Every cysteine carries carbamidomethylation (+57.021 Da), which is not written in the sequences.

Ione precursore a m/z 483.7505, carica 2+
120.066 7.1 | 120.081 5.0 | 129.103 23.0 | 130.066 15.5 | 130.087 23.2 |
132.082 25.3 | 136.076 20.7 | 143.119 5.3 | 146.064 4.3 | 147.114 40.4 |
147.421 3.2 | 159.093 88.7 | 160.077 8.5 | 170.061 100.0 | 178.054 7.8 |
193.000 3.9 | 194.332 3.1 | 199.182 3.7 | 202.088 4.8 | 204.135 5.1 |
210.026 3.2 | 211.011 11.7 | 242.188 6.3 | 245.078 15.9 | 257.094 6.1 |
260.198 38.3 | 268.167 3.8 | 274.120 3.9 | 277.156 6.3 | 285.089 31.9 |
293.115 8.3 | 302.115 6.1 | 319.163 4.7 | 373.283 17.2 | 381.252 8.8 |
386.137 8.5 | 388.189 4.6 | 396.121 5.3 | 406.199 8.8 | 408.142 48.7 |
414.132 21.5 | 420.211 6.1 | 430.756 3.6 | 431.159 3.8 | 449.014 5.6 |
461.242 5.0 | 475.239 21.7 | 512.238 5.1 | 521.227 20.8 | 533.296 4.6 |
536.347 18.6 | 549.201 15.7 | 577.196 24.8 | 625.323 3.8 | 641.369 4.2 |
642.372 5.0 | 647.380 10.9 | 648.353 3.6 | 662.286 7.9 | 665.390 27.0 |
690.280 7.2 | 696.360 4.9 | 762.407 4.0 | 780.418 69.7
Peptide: WDEYLLK
Conf.: firm
Elemental formula: C47H67N9O13 | Theoretical neutral mass: 965.4858 Da | Error: +0.6 ppm | Matched intensity: 56% | Bonds covered: 6 of 6 | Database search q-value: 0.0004
Identified fragments: 147.11 (y1); 260.20 (y2); 373.28 (y3); 536.35 (y4); 665.39 (y5); 780.42 (y6); 302.12 (b2); 431.16 (b3); 129.10 (y1-H2O); 130.09 (y1-NH3); 242.19 (y2-H2O); 647.38 (y5-H2O); 762.41 (y6-H2O); 274.12 (a2); 475.24 (precursor-NH3++); 245.08 (internal-DE); 277.16 (internal-YL); 293.12 (internal-EY); 388.19 (internal-EYL-H2O); 406.20 (internal-EYL); 408.14 (internal-DEY); 521.23 (internal-DEYL); 136.08 (Imm-Y); 159.09 (Imm-W)

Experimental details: This one is from Candidatus Kuenenia stuttgartensis. Sample details: run type: fraction series; strain: CSTR1; material: cell extract; extract: size exclusion fraction F4 (0.5 mL); fraction: F4. The proteins had been digested by trypsin. The spectra come from Orbitrap Fusion, and fragmentation was by HCD.